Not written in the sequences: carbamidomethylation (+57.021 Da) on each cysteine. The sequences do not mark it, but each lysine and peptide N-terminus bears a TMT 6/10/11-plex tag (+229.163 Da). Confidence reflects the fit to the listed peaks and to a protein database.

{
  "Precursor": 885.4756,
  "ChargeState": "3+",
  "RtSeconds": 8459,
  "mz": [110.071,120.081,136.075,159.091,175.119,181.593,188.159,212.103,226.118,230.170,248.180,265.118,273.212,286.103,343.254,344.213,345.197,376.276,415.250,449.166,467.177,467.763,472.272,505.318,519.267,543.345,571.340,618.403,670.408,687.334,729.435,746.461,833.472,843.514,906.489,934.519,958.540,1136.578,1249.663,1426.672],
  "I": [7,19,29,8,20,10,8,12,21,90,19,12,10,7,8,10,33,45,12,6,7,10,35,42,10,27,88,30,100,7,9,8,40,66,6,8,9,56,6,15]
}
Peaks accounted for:
376.276: y1+ +K
505.318: y2+ +E
618.403: y3+ +I
746.461: y4+ +Q
843.514: y5+ +P
958.540: y6+ +D
344.213: b1+ +N
415.250: b2+ +A
472.272: b3+ +G
571.340: b4+ +V
670.408: b5+ +V
833.472: b6+ +Y
934.519: b7+ +T
1136.578: b9+ +SD
1249.663: b10+ +L
729.435: y4-NH3+
543.345: a4+
226.118: int PQ
265.118: int YT
467.177: int YTSD
120.081: immonium F
136.075: immonium Y
230.170: whole tag
Match: NAGVVYTSDLFATQDPQIEK (prob. 0.99)
Calculated monoisotopic mass: 2653.4005 Da
Share of listed intensity explained: 80%
Backbone bonds with an ion: 15 of 19

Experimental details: The analysed material came from Sus scrofa domesticus. Experimental condition: material: lung tissue; tmt mix: control and hydrogen sulfide inhalation lung samples; fraction: fraction 4. Enzyme used for proteolysis: trypsin. Peptides were fragmented with HCD and the spectra were recorded on Orbitrap Fusion Lumos.